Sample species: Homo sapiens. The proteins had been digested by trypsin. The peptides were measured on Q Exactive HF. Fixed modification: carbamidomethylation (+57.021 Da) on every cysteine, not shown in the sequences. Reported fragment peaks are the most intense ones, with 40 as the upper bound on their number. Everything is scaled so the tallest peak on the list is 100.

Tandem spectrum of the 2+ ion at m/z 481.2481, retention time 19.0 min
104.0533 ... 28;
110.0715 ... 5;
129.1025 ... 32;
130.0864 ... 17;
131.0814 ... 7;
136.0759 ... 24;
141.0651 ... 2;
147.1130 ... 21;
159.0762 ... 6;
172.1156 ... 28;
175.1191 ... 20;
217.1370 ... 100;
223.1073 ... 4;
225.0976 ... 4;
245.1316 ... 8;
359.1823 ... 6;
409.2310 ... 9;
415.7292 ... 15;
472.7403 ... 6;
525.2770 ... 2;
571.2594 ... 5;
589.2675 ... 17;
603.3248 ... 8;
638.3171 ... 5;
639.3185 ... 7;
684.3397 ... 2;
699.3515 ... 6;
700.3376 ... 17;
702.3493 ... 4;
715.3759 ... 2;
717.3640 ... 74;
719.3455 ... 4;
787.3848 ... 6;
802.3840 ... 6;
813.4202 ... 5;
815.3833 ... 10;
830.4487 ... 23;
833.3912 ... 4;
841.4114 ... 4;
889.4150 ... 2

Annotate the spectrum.
a2 (217.1370), y6 (717.3640), y1-H2O (129.1025), imm(M) (104.0533), y7 (830.4487), y1 (147.1130), y6-NH3 (700.3376), y1-NH3 (130.0864), y7 2+ (415.7292), b7 (815.3833), b2 (245.1316), y5 (603.3248), y6 2+ (359.1823), a7 (787.3848), y6-H2O (699.3515), y7-NH3 (813.4202)

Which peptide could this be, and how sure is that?
MINNRGEK
Confidence in the match: almost certain

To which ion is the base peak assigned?
At m/z 217.1370 the ion is a2, which denotes the first 2 residues (MI), charge 1+, minus CO.

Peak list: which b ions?
b2 and b7.

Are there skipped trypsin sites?
Missed cleavage count: 1; located after R5.